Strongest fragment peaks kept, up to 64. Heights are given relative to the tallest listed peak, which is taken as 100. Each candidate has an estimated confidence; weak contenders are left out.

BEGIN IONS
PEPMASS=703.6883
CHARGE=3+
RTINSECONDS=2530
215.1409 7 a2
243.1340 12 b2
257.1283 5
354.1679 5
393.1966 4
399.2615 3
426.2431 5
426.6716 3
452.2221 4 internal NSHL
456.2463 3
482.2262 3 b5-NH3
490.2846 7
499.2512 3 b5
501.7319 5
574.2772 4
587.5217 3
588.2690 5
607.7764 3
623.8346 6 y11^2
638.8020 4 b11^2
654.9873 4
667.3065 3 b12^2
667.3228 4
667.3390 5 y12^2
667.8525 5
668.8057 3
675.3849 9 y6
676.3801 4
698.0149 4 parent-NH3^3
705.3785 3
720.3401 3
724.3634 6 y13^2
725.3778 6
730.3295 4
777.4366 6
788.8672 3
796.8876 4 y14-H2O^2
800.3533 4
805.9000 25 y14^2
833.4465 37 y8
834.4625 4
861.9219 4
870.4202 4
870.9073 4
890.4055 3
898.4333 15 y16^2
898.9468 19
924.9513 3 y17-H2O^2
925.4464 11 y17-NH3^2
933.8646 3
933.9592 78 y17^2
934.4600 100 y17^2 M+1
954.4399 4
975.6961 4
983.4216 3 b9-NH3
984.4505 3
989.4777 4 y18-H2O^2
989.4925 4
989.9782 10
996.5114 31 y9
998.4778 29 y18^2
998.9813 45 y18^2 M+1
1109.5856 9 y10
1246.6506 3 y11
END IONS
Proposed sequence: IEAGQYNSHLYGTSVQSVR (prob. 0.99)
Modified residues: none
Bond coverage: 12 of 18
Source protein: Disks large homolog 4 (DLG4, P78352)
Protein positions: 599-617
Residues the ladder does not order: G4-Q5, S14-R19

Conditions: The sample under study is from Homo sapiens. Conditions of this sample: material: cerebral cortex; clinical group: chronic traumatic encephalopathy; extract: sarkosyl-insoluble fraction. The digestion used trypsin. What were the spectra measured on? timsTOF Pro.